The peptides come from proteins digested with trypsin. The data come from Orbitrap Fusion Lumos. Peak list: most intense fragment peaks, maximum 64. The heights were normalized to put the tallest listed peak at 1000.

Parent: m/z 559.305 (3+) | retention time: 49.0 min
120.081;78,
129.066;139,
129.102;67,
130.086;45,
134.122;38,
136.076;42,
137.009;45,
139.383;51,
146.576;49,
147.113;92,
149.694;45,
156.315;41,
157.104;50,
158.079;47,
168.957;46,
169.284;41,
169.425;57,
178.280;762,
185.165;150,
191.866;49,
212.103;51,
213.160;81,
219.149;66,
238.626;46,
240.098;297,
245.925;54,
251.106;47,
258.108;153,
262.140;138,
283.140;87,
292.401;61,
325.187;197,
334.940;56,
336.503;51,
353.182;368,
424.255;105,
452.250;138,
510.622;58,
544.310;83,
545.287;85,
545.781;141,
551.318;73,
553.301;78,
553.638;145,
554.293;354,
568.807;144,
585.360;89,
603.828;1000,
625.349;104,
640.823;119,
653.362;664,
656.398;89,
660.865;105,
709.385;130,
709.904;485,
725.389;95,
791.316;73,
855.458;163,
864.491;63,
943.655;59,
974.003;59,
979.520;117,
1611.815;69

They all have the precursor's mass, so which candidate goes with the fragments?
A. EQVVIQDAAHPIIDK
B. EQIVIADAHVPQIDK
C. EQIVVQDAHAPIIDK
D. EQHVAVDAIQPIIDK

EQIVVQDAHAPIIDK, choice C. How many b and y ions does each candidate match? 8 for A, 6 for B, 11 for C and 6 for D.

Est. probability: 0.99
Annotated peaks: 603.828 (y11++), 653.362 (y12++), 709.904 (y13++), 353.182 (b3-H2O), 554.293 (y10++), 240.098 (b2-H2O), 258.108 (b2), 185.165 (int. IV-CO), 553.638 (precursor-H2O+++ iso1), 545.781 (y10-NH3++), 452.250 (b4-H2O), 262.140 (y2), 979.520 (y9), 147.113 (y1), 585.360 (y5), 656.398 (y6), 545.287 (y10-H2O++), 213.160 (int. IV), 553.301 (precursor-H2O+++), 551.318 (b5-H2O), 129.102 (y1-H2O), 864.491 (y8), 130.086 (y1-NH3)